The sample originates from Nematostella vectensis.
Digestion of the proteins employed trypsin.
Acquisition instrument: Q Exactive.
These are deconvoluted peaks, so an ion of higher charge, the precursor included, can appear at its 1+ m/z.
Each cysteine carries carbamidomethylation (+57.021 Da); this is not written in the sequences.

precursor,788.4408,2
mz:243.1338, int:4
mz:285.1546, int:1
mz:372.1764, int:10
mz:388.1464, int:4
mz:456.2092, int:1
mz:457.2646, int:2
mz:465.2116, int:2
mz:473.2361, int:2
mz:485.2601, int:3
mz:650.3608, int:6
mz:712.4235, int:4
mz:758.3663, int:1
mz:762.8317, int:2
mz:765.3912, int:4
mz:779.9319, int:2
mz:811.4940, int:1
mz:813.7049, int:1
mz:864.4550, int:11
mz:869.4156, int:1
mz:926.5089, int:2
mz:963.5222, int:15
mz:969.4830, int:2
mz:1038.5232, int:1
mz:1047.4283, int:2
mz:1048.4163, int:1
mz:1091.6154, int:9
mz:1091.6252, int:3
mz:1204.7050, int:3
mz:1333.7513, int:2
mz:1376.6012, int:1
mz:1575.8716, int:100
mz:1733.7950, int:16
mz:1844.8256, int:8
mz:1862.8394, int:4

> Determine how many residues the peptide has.
14 residues in total.

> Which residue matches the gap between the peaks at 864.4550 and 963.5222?
A difference of 99.0672 is observed; it matches valine (V), residue mass 99.0684.

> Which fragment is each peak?
650.3608 y(6), 765.3912 y(7), 864.4550 y(8), 963.5222 y(9), 1091.6252 y(10), 1204.7050 y(11), 1333.7513 y(12), 243.1338 b(2), 372.1764 b(3), 485.2601 b(4), 712.4235 b(6), 811.4940 b(7), 926.5089 b(8), 457.2646 a(4), 779.9319 parent-NH3(2+), 1575.8716 parent

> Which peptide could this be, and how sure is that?
LEEIKVVDTFLGGR
ID confidence: very strong
Other possibilities: none in contention

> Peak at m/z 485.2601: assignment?
m/z 485.2601 is b(4): the first 4 residues (LEEI), charge 1+.

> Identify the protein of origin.
Amidohydrolase 3 domain-containing protein (NEMVEDRAFT_v1g202708, A7RVE1), residues 538 to 551; the same sequence is also encoded elsewhere (other genes: 2).